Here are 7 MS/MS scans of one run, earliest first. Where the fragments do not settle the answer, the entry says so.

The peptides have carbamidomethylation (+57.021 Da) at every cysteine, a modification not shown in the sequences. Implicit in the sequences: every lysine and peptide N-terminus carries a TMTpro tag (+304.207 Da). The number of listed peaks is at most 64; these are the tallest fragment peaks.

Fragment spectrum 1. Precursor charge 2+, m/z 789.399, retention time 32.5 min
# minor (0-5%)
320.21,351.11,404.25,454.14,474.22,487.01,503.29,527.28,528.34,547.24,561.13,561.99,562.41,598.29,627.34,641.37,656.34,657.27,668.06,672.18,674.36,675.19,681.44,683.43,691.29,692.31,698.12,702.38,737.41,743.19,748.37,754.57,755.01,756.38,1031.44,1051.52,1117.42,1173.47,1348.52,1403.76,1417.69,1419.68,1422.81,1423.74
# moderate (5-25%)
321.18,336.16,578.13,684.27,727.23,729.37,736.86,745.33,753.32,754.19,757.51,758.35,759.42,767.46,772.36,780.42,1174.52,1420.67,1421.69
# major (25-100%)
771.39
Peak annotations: 404.25 -> b1 | 527.28 -> y5 | 562.41 -> b3 | 656.34 -> y6 | 657.27 -> y6 isotope | 691.29 -> b4 | 757.51 -> y7 | 1173.47 -> y11
Top hit: VGTEETESGHAR as its M+1 isotope
Estimated probability: 0.75
Runners-up: nothing close

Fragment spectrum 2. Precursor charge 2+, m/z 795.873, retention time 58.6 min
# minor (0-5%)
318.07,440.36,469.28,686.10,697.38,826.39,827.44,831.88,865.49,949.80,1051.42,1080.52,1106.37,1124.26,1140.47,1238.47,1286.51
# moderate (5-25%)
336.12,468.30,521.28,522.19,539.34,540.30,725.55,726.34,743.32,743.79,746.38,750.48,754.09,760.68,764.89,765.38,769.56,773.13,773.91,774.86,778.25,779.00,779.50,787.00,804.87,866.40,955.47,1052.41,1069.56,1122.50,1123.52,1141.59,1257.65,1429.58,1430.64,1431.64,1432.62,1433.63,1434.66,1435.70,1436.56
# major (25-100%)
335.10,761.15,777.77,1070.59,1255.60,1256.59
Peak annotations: 318.07 -> y2-NH3 | 335.10 -> y2 | 440.36 -> a1 | 468.30 -> b1 | 469.28 -> b1 isotope | 521.28 -> y4 or b2-H2O | 539.34 -> b2 | 540.30 -> b2 isotope | 697.38 -> a3 | 725.55 -> b3 | 746.38 -> y7-H2O | 826.39 -> b4 | 1051.42 -> y9 | 1069.56 -> b7 | 1140.47 -> b8 | 1255.60 -> b9
Top hit: YAWTGADADCR as its M+1 isotope
Estimated probability: 0.99
Runners-up: nothing close
Formula: C62[13C]7H101N17[15N]2O22S; Monoisotopic mass: 1588.7265 Da; Bond coverage: 7 of 10

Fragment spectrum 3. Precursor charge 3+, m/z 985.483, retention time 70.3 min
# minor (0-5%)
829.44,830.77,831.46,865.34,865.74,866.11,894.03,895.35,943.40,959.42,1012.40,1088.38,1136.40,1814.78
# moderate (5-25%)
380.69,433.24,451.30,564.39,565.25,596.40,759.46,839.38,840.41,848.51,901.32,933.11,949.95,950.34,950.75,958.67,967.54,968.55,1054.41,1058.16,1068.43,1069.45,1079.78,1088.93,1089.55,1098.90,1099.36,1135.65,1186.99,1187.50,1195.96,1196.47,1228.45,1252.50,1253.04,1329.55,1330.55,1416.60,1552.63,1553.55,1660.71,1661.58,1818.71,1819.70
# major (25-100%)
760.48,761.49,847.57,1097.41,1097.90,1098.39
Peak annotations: 380.69 -> y4 2+ | 433.24 -> b1 | 451.30 -> y1 | 564.39 -> y2 | 565.25 -> y2 isotope | 596.40 -> b2 | 760.48 -> y4 | 761.49 -> y4 isotope | 830.77 -> b12 2+ | 839.38 -> b4 | 840.41 -> b4 isotope | 847.57 -> y5 | 848.51 -> y5 isotope | 865.34 -> b13-H2O 2+ | 943.40 -> y14 2+ | 958.67 -> y6-NH3 | 967.54 -> b6 | 968.55 -> b6 isotope | 1054.41 -> b16 2+ | 1058.16 -> y17 2+ | 1068.43 -> b7 | 1088.38 -> b17-H2O 2+ | 1097.90 -> b17 2+ | 1135.65 -> y7 | 1195.96 -> b19 2+ | 1228.45 -> b8 | 1329.55 -> b9 | 1330.55 -> b9 isotope | 1416.60 -> b10 | 1660.71 -> b12 | 1661.58 -> b12 isotope | 1818.71 -> b14
Top hit: QYGWGATCTSDESACQSPVLK as its M+1 isotope
Estimated probability: 0.99
Runners-up: nothing close
Formula: C114[13C]14H199N29[15N]4O42S2; Monoisotopic mass: 2952.4243 Da; Bond coverage: 14 of 20

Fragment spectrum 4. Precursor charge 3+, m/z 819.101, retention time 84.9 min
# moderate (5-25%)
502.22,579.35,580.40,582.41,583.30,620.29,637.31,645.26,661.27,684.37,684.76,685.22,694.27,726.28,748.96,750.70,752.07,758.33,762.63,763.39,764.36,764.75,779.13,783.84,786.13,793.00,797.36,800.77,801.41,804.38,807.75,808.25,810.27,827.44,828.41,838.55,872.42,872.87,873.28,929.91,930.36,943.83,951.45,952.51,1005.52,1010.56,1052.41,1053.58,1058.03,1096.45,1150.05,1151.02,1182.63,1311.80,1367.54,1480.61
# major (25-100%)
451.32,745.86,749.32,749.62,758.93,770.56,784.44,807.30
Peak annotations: 451.32 -> y1 | 579.35 -> y2 | 580.40 -> y2 isotope | 582.41 -> b8-H2O 2+ | 620.29 -> b3-H2O | 637.31 -> y8 2+ | 684.37 -> b10 2+ | 726.28 -> y3 | 749.62 -> b11 2+ | 827.44 -> y4 | 838.55 -> b5 | 951.45 -> b6 | 1367.54 -> b10
Top hit: GLYTVLTEEGMETM[Oxidation]QK as its M+1 isotope
Estimated probability: 0.75
Runners-up: nothing close

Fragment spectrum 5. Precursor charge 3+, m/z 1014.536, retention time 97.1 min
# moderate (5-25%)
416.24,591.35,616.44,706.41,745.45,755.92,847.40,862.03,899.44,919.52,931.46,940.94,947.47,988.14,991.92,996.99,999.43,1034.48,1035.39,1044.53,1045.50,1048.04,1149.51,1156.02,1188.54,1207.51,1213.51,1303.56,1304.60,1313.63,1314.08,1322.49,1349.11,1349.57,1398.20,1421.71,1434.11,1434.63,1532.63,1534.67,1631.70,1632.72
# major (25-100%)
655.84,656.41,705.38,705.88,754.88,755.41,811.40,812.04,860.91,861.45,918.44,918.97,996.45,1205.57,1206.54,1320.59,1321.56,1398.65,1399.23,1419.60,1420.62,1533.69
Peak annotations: 416.24 -> y4 | 591.35 -> b7 2+ | 616.44 -> y6 or b3 | 655.84 -> b8 2+ | 705.88 -> b9 2+ | 745.45 -> b4 | 755.41 -> b10 2+ | 811.40 -> b11 2+ | 861.45 -> b12 2+ | 918.97 -> b13 2+ | 931.46 -> b5 | 947.47 -> y9 | 999.43 -> y19 2+ | 1034.48 -> y10 | 1044.53 -> b6 | 1045.50 -> b6 isotope | 1048.04 -> b16 2+ | 1149.51 -> y11 | 1156.02 -> b18 2+ | 1188.54 -> y12-H2O | 1213.51 -> y22 2+ or b19 2+ | 1303.56 -> y13-H2O | 1304.60 -> b21-H2O 2+ or y13-NH3 | 1313.63 -> b21 2+ | 1349.11 -> b22 2+ | 1398.65 -> b23 2+ | 1420.62 -> y14 | 1421.71 -> y14 isotope | 1434.11 -> b24 2+ | 1533.69 -> y15 | 1534.67 -> y15 isotope | 1632.72 -> y16
Top hit: TLPEWIHEVVLVDGN[Deamidated]STDDTVAVAR
Estimated probability: 0.70
Runners-up: TLPEWIHEVVLVDGNSTDDTVAVAR as its M+1 isotope 0.20

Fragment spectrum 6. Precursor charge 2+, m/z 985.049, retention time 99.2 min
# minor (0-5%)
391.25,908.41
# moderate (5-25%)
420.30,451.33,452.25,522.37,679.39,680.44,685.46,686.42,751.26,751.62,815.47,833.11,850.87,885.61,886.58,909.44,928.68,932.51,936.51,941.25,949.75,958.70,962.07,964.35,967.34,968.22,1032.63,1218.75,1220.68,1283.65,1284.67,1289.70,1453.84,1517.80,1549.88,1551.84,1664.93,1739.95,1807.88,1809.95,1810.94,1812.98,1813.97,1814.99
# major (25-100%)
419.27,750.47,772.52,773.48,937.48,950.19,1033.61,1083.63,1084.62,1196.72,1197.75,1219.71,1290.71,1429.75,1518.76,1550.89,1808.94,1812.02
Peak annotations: 391.25 -> a1 | 419.27 -> b1 | 420.30 -> b1 isotope | 451.33 -> y1 | 452.25 -> y1 isotope | 522.37 -> y2 | 679.39 -> b3 | 680.44 -> b3 isotope | 685.46 -> y3 | 686.42 -> y3 isotope | 750.47 -> b4 | 772.52 -> y4 | 773.48 -> y4 isotope | 885.61 -> y5 | 936.51 -> b5 | 1032.63 -> y6 | 1083.63 -> b6 | 1196.72 -> b7 | 1218.75 -> y7 | 1283.65 -> b8 | 1289.70 -> y8 | 1429.75 -> b9-NH3 | 1517.80 -> b10 | 1549.88 -> y10
Top hit: NPYAWFISYAK as its M+1 isotope
Estimated probability: 0.99
Runners-up: nothing close
Formula: C84[13C]14H140N16[15N]4O22; Monoisotopic mass: 1967.0802 Da; Bond coverage: 9 of 10

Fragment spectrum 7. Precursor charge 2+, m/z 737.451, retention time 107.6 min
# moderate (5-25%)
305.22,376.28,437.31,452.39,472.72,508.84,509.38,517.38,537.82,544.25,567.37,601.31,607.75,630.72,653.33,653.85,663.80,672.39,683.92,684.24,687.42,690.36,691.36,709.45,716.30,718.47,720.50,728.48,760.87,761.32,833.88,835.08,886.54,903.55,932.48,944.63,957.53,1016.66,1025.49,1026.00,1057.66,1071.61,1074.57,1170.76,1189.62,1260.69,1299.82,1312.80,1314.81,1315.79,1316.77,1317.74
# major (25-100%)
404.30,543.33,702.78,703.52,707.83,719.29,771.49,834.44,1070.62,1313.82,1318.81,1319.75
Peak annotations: 376.28 -> a1 | 404.30 -> b1 | 517.38 -> b2 | 601.31 -> y5 | 672.39 -> y6 | 703.52 -> b4 | 728.48 -> p-H2O 2+ | 771.49 -> y7 | 886.54 -> y8 | 944.63 -> b7 | 957.53 -> y9 | 1057.66 -> b8 | 1070.62 -> y10 | 1071.61 -> y10 isotope | 1170.76 -> b9 | 1299.82 -> b10
Top hit: VLADVAAILER
Estimated probability: 0.99
Runners-up: nothing close
Formula: C60[13C]7H117N15[15N]2O19; Monoisotopic mass: 1472.8887 Da; Bond coverage: 10 of 10

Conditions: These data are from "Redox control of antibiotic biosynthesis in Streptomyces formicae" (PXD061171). Organism: Streptomyces formicae. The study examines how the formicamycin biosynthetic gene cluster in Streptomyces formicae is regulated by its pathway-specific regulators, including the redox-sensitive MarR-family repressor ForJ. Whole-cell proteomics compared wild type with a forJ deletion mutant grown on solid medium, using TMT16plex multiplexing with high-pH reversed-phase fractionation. The sample: material: whole-cell biomass; medium: SFM agar; time: 5 days growth. The protein sample was treated with trypsin for digestion. Fragmentation was carried out by CID, with Orbitrap Eclipse as the instrument. Fragment masses are of low resolution, good to about 0.5 m/z.